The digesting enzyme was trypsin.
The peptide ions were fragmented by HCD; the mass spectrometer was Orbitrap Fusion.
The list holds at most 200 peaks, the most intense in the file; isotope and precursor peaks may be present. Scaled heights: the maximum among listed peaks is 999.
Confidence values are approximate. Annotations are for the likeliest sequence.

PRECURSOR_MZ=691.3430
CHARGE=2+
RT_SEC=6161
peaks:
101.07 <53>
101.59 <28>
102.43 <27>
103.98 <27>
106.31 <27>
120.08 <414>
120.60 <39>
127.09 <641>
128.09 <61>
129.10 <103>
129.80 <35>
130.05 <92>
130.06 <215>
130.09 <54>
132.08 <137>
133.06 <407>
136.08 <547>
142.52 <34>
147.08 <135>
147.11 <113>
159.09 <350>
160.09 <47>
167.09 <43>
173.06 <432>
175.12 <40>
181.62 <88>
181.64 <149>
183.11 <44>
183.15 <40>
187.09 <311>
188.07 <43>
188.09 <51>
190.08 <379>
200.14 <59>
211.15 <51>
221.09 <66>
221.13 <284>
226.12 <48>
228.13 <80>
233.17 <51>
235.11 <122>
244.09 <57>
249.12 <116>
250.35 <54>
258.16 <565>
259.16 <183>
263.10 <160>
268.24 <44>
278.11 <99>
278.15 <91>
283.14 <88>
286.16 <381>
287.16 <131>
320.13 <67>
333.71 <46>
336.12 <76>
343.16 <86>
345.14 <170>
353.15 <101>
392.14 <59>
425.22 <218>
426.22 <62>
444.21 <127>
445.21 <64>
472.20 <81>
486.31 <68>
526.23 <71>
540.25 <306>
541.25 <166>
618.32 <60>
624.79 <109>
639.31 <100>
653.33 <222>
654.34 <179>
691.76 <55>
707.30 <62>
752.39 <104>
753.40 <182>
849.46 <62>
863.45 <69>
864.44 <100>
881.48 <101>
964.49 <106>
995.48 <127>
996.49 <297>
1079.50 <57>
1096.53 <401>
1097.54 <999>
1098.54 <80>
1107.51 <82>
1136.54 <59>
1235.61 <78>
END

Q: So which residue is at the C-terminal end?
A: K, that is, lysine.

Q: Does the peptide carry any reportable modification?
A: The answer is no.

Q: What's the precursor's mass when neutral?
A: 1380.671 Da = 2 × (m/z − 1.00728).

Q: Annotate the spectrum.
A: 147.11 [y1] | 278.15 [y2] | 425.22 [y3] | 540.25 [y4] | 653.33 [y5] | 752.39 [y6] | 995.48 [y8] | 1096.53 [y9] | 286.16 [b2] | 129.10 [y1-H2O] | 130.09 [y1-NH3] | 1079.50 [y9-NH3] | 258.16 [a2] | 343.16 [int. DQV] | 345.14 [int. TDQ] | 444.21 [int. TDQV] | 101.07 [imm(Q)] | 120.08 [imm(F)] | 159.09 [imm(W)] | 160.09 [imm(W) M+1] | 259.16 [a2 M+1] | 287.16 [b2 M+1] | 426.22 [y3 M+1] | 445.21 [int. TDQV M+1] | 541.25 [y4 M+1] | 654.34 [y5 M+1]

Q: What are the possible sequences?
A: VWTDQVIDFMK
Assignment confidence: very high, 99%

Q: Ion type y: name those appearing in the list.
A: y1, y2, y3, y4, y5, y6, y8 and y9.

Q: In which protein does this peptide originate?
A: Alpha/beta-Hydrolases superfamily protein (C7A10.830, O23227), residues 150 to 160 (other genes whose proteins hold it: 3).

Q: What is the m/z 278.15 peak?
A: The identity of the m/z 278.15 peak is y2: the last 2 residues (MK), charge 1+.

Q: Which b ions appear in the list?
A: b2.